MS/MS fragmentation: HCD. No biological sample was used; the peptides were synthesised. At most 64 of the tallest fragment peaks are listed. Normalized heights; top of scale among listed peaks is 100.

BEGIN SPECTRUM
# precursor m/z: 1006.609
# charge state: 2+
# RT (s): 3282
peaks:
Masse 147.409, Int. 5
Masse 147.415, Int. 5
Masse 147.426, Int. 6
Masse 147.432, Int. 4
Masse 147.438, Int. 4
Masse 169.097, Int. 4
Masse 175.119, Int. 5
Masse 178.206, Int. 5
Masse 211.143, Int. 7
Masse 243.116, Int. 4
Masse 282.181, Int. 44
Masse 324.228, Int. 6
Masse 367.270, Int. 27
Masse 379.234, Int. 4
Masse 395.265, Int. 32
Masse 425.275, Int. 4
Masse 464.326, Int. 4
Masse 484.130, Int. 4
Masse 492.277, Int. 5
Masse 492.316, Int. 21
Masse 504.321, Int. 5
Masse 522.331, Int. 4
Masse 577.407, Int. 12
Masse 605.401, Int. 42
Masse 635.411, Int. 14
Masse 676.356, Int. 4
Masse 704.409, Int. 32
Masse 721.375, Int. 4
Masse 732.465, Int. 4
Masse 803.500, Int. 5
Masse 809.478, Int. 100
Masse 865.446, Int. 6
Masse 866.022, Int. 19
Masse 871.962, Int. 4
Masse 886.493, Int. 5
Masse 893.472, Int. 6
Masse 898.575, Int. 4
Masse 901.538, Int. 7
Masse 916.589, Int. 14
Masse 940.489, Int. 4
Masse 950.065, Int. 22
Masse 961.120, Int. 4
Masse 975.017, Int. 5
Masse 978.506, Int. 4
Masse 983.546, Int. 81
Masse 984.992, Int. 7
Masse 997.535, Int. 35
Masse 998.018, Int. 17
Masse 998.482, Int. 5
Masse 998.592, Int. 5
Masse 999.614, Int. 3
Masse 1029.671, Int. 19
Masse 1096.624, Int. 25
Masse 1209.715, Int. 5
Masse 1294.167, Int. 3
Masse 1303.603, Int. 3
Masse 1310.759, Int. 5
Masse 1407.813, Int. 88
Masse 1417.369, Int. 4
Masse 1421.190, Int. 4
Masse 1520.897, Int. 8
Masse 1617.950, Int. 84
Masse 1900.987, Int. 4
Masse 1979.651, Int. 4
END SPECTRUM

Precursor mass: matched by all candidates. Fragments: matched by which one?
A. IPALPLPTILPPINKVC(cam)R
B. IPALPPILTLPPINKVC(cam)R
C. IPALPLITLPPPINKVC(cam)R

Select A (IPALPLPTILPPINKVC(cam)R). b and y ions matched: 23 for A, 18 for B and 18 for C.

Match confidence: almost certain, 99%
Peak identities: 175.119 [y1]; 676.356 [y5]; 886.493 [y7]; 983.546 [y8]; 1096.624 [y9]; 1209.715 [y10]; 1310.759 [y11]; 1407.813 [y12]; 704.409 [y12²⁺]; 1520.897 [y13]; 1617.950 [y14]; 809.478 [y14²⁺]; 866.022 [y15²⁺]; 901.538 [y16²⁺]; 950.065 [y17²⁺]; 211.143 [b2]; 282.181 [b3]; 395.265 [b4]; 492.316 [b5]; 605.401 [b6]; 803.500 [b8]; 916.589 [b9]; 1029.671 [b10]; 898.575 [b9-H2O]; 367.270 [a4]; 464.326 [a5]; 577.407 [a6]; 169.097 [internal PA]; 324.228 [internal LPL]; 379.234 [internal PALP]; 425.275 [internal LPTI]; 522.331 [internal PLPTI]; 635.411 [internal PLPTIL]